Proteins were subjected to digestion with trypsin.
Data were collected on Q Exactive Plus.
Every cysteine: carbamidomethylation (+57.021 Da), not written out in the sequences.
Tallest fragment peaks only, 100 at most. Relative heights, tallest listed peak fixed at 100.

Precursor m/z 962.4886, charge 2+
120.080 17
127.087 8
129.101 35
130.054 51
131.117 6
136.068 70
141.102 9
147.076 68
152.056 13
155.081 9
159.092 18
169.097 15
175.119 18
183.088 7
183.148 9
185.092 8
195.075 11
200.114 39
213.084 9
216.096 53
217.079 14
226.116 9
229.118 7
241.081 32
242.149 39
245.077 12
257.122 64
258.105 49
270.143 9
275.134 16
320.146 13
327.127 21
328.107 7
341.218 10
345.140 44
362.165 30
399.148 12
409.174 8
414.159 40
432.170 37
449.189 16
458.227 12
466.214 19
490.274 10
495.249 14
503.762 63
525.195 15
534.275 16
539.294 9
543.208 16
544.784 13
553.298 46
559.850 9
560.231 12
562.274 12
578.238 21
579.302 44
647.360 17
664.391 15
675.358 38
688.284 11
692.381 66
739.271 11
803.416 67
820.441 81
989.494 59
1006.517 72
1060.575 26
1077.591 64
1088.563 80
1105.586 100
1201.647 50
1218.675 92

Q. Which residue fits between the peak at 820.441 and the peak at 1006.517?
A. The difference is 186.076, which corresponds to tryptophan (W), residue mass 186.079.

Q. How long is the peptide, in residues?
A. Peptide length = 15 residues.

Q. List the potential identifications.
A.
1. [+43.0058]-RHEILQWVLQTDSQQ - fairly high

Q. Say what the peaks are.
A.
mz,ion
147.076,y1
159.092,W immonium
200.114,b1
216.096,internal SQ
242.149,internal LQ
257.122,y2-H2O
258.105,y2-NH3
275.134,y2
320.146,b2-NH3
341.218,internal VLQ
345.140,y3-NH3
362.165,y3
432.170,internal QTDS
449.189,b3-NH3
466.214,b3
495.249,b7-NH3²⁺
503.762,b7²⁺
544.784,b8-NH3²⁺
553.298,b8²⁺
560.231,y5-H2O
562.274,b4-NH3
578.238,y5
579.302,b4
664.391,a5
675.358,b5-NH3
688.284,y6-H2O
692.381,b5
803.416,b6-NH3
820.441,b6
989.494,b7-NH3
1006.517,b7
1077.591,a8
1088.563,b8-NH3
1105.586,b8
1201.647,b9-NH3
1218.675,b9

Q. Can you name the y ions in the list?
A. y1, y2, y3 and y5.

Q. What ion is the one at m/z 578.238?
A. The peak at m/z 578.238 belongs to y5, i.e. the last 5 residues (TDSQQ), charge 1+.

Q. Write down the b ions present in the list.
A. b1, b3, b4, b5, b6, b7, b8 and b9.